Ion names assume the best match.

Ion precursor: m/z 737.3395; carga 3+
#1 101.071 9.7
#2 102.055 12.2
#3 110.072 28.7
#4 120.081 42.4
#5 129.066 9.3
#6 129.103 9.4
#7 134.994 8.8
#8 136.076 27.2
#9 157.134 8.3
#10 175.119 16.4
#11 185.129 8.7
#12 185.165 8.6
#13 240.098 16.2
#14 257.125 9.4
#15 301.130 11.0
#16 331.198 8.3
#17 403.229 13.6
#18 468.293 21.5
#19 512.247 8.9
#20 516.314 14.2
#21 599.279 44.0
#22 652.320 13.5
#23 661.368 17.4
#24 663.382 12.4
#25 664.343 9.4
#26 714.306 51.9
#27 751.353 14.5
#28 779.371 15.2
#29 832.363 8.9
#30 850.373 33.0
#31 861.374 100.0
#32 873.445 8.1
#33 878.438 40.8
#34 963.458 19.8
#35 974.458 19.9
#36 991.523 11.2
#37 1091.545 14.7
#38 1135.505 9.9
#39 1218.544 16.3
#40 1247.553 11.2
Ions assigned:
m/z 175.119: y(1)
m/z 512.247: y(4)
m/z 599.279: y(5)
m/z 714.306: y(6)
m/z 861.374: y(7)
m/z 974.458: y(8)
m/z 1247.553: y(11)
m/z 301.130: b(2)
m/z 850.373: b(7)
m/z 963.458: b(8)
m/z 1135.505: b(10)
m/z 779.371: y(14)-NH3++
m/z 832.363: b(7)-H2O
m/z 1218.544: b(11)-H2O
m/z 110.072: imm H
m/z 120.081: imm F
m/z 136.076: imm Y
Proposed peptide: YHYN[+0.9840]GTLLDGTLFDSSYSR
Reliability: confident, 99%
Mods: deamidation on N4 | Chemical formula: C99H140N24O34 | Share of listed intensity explained: 61% | Backbone bonds with an ion: 10 of 18 | Observed mass: 2208.997 Da

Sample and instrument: Sample organism: Homo sapiens. Sample details: strain: U2OS; material: cells; method: Q Exactive HF. The protease here was trypsin. Which fragmentation method? HCD.